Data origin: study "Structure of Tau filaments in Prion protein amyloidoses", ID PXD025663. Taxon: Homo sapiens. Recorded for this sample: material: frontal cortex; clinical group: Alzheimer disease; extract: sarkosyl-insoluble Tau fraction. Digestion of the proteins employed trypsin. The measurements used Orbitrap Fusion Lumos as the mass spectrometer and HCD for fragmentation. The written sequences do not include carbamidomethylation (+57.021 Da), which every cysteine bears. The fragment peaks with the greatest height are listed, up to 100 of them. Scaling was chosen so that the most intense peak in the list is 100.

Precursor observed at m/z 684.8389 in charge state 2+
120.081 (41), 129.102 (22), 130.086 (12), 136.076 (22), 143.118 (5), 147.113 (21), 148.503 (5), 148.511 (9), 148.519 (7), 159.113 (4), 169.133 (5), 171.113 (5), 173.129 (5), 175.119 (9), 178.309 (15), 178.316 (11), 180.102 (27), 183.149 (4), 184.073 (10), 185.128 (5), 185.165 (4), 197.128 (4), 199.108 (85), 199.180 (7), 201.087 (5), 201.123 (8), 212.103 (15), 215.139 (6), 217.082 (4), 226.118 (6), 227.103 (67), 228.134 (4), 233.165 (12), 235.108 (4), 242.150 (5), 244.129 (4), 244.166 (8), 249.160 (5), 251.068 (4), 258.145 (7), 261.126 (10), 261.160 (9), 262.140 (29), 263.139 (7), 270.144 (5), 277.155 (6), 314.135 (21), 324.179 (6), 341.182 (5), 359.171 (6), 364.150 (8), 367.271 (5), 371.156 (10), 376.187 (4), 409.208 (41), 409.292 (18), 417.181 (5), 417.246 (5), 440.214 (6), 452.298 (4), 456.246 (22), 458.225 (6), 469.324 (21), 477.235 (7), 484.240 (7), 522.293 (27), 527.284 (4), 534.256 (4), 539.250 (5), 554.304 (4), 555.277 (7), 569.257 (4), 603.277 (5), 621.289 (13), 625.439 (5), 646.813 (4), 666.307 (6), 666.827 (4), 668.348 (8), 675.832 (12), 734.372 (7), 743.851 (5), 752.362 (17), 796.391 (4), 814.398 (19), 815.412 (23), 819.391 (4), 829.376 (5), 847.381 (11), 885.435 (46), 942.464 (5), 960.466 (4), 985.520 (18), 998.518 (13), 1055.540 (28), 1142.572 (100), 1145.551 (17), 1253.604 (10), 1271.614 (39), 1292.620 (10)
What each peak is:
| m/z | ion |
|---|---|
| 147.113 | y1 +K |
| 262.140 | y2 +D |
| 409.208 | y3 +F |
| 522.293 | y4 +L |
| 814.398 | y6 +EY |
| 885.435 | y7 +A |
| 998.518 | y8 +L |
| 1055.540 | y9 +G |
| 1142.572 | y10 +S |
| 1271.614 | y11 +E |
| 227.103 | b2 +PE |
| 314.135 | b3 +S |
| 371.156 | b4 +G |
| 484.240 | b5 +L |
| 555.277 | b6 +A |
| 847.381 | b8 +EY |
| 960.466 | b9 +L |
| 129.102 | y1-H2O |
| 130.086 | y1-NH3 |
| 244.129 | y2-H2O |
| 796.391 | y6-H2O |
| 1253.604 | y11-H2O |
| 666.307 | b7-H2O |
| 829.376 | b8-H2O |
| 942.464 | b9-H2O |
| 199.108 | a2 |
| 456.246 | a5 |
| 527.284 | a6 |
| 819.391 | a8 |
| 675.832 | parent-H2O^2 |
| 143.118 | int. GL-CO |
| 171.113 | int. GL |
| 185.128 | int. LA |
| 201.087 | int. AE |
| 217.082 | int. ES |
| 233.165 | int. LF-CO |
| 242.150 | int. GLA |
| 249.160 | int. YL-CO |
| 258.145 | int. SGL |
| 261.160 | int. LF |
| 277.155 | int. YL |
| 364.150 | int. AEY |
| 376.187 | int. LFD |
| 477.235 | int. LAEY |
| 539.250 | int. YLFD |
| 120.081 | imm(F) |
| 136.076 | imm(Y) |
Leading candidate: PESGLAEYLFDK [0.99]
Formula: C63H93N13O21
Theoretical neutral mass: 1367.6609 Da
Precursor mass error: +1.7 ppm
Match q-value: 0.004
Source protein: Ferritin heavy chain (FTH1, P02794)
Precursor neutral mass: 1367.663 Da
Specificity: one end was not made by the enzyme